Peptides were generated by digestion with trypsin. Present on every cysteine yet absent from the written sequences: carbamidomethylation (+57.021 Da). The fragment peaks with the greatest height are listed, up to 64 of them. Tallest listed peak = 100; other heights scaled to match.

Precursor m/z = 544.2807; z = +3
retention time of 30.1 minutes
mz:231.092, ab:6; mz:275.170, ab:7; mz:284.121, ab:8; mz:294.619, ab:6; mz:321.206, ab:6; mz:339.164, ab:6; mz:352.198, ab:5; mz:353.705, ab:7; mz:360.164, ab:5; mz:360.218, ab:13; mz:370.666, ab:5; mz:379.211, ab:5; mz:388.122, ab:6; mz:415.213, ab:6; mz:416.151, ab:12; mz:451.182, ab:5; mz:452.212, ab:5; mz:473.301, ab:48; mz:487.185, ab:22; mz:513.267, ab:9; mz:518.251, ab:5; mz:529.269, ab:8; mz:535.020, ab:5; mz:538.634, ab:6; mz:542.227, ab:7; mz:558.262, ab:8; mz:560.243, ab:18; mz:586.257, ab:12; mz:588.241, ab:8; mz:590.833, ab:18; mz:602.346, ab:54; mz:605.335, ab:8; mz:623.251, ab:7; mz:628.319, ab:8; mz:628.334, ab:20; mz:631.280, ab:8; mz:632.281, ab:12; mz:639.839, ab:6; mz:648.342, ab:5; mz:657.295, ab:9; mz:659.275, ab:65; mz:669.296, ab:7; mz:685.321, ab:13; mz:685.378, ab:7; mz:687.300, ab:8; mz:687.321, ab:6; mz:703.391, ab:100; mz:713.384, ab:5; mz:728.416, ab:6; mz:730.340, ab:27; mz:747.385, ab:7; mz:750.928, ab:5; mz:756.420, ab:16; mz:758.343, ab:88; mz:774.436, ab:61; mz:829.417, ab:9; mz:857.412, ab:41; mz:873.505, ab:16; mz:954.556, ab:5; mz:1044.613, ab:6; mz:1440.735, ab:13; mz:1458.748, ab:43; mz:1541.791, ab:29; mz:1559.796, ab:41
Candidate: ATYDHAVVATEINVK (0.99)
Formula: C72H115N19O24
Calculated monoisotopic mass: 1629.8362 Da
Precursor mass error: -9.8 ppm
Matched intensity: 72%
Bond coverage: 12 of 14
Neutral mass: 1629.820 Da
Peak annotations:
703.391  y6
758.343  b7
659.275  b6
774.436  y7
602.346  y5
473.301  y4
1458.748  y13
1559.796  y14
857.412  b8
1541.791  y14-H2O
560.243  a5
590.833  y11^2+
873.505  y8
756.420  y7-H2O
360.218  y3
1440.735  y13-H2O
416.151  int. YDH
829.417  a8
588.241  b5
631.280  a6
685.378  y6-H2O
639.839  y12-NH3^2+
415.213  int. ATEI
294.619  b5^2+
648.342  y12^2+
451.182  b4
370.666  b7-H2O^2+
352.198  y6^2+
379.211  y7-NH3^2+
954.556  y9-H2O